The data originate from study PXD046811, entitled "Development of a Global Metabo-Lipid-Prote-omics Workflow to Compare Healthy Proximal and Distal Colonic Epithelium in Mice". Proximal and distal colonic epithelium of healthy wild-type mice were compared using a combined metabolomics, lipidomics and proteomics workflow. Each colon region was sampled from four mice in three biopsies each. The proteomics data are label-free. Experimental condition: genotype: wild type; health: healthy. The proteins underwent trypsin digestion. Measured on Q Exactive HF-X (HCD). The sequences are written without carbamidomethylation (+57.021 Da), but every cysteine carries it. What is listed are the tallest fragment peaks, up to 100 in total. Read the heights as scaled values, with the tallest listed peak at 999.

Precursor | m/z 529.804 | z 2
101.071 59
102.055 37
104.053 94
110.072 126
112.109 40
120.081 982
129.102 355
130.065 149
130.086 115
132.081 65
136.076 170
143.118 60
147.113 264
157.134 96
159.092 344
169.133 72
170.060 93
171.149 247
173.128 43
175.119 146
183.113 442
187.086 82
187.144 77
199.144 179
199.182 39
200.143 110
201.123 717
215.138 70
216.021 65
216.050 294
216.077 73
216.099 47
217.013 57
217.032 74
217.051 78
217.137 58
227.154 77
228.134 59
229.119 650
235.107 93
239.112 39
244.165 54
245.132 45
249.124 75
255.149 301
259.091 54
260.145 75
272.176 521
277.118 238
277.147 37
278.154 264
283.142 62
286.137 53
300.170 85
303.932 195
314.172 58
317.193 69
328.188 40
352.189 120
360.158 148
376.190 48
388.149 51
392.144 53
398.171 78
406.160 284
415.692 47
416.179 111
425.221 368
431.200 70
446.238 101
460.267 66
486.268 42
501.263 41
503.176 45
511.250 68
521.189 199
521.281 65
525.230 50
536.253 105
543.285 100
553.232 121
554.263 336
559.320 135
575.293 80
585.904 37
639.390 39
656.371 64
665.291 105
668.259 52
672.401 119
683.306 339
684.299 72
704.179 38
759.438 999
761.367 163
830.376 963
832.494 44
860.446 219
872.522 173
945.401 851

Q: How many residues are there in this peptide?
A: Length: 9 residues.

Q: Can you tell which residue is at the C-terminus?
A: R, that is, arginine.

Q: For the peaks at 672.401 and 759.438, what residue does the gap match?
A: Between the peaks lies a gap of 87.037, matching serine (S), for which the residue mass is 87.032.

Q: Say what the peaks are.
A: imm E (102.06), imm W (159.09), y_1+ (175.12), a_2+ (272.18), b_2+ (300.17), y_3+ (317.19), y_6-NH3++ (328.19), y_4+ (446.24), y_5+ (559.32), y_6+ (672.40), y_7+ (759.44), y_8+ (872.52)

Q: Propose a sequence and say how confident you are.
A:
1. WLSLLEAAR 0.99
Likely interfering peptide: LDFEEFMK, charge 2, m/z 529.75; its peaks: y_1+ (147.11), b_2+ (229.12), y_2+ (278.15), b_3+ (376.19), y_3+ (425.22), y_4+ (554.26), y_5+ (683.31), y_6+ (830.38), y_7+ (945.40)